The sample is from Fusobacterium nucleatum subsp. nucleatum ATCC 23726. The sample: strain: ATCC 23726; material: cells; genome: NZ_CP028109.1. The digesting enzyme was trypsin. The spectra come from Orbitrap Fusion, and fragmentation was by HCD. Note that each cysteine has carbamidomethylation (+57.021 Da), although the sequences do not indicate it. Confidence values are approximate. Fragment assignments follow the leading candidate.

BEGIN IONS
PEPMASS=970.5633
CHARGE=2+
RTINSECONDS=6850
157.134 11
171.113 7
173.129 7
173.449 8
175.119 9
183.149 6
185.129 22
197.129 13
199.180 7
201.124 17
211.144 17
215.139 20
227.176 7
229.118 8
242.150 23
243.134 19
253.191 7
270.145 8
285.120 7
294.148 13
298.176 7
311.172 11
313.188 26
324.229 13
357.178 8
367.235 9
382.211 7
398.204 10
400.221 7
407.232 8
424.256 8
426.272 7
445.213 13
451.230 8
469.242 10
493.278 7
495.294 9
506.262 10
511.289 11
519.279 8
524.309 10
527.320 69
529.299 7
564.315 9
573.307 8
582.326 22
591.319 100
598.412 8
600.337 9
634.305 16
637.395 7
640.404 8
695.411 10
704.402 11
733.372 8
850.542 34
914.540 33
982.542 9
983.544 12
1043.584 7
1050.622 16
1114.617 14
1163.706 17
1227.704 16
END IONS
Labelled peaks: 294.148 -> y2 +M[Oxidation]K, 407.232 -> y3 +L, 591.319 -> y5 +PS, 704.402 -> y6 +L, 914.540 -> y8 +PL, 1043.584 -> y9 +E, 1114.617 -> y10 +A, 1227.704 -> y11 +I, 185.129 -> b2 +IA, 426.272 -> b5 +IGA, 600.337 -> b7 +SS, 527.320 -> y5-CH4SO, 573.307 -> y5-H2O, 640.404 -> y6-CH4SO, 850.542 -> y8-CH4SO, 1050.622 -> y10-CH4SO, 1163.706 -> y11-CH4SO, 495.294 -> b6-H2O, 582.326 -> b7-H2O, 695.411 -> b8-H2O, 157.134 -> a2, 242.150 -> internal-AIG, 298.176 -> internal-LPS, 313.188 -> internal-AIGA, 324.229 -> internal-PLL, 445.213 -> internal-PSLM[Oxidation]
Suggested sequence: IAIGASSIIAEPLLPSLM[Oxidation]K (0.99)
PTMs: oxidation on M18
Molecular formula: C88H154N20O26S
Mass error: +2.9 ppm
Explained intensity: 59%
Backbone bonds with an ion: 11 of 18
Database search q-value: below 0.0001
Protein match: Transcriptional regulator, LysR family (HMPREF0397_1536, D5REA1)
Taxon: Fusobacterium nucleatum
Neutral mass: 1939.112 Da